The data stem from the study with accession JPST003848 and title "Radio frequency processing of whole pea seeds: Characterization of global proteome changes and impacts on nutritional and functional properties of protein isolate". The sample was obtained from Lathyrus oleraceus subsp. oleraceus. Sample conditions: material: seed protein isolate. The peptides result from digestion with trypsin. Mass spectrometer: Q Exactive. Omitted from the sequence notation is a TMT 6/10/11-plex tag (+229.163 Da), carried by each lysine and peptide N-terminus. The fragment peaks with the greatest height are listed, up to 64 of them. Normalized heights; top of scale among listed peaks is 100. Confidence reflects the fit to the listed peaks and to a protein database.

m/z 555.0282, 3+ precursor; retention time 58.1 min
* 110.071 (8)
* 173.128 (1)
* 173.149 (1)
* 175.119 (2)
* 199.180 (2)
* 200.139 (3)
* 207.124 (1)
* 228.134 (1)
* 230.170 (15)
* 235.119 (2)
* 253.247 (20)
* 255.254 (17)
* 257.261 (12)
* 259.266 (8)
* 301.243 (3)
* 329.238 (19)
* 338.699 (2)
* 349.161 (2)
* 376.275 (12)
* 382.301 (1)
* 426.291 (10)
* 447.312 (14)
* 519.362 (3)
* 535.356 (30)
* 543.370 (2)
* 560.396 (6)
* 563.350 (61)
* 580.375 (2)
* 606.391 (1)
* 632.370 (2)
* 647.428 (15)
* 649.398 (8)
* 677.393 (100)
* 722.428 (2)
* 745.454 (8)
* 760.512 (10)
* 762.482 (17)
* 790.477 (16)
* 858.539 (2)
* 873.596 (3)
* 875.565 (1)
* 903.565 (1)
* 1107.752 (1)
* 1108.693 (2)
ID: VPHNIIISLAK
Estimated confidence: near certain, 99%
Modifications: only the fixed ones
Molecular formula: C72[13C]8H137N17[15N]2O18
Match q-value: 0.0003
Precursor neutral mass: 1662.063 Da
Identified fragments: 110.071 is Imm-H; 200.139 is internal NI-28; 207.124 is internal PH-28; 228.134 is internal NI; 230.170 is whole tag; 235.119 is internal PH; 301.243 is a1; 329.238 is b1; 349.161 is internal PHN; 376.275 is y1; 426.291 is b2; 447.312 is y2; 535.356 is a3; 543.370 is y3-17; 560.396 is y3; 563.350 is b3; 647.428 is y4; 649.398 is a4; 677.393 is b4; 760.512 is y5; 762.482 is a5; 790.477 is b5; 873.596 is y6; 875.565 is a6; 903.565 is b6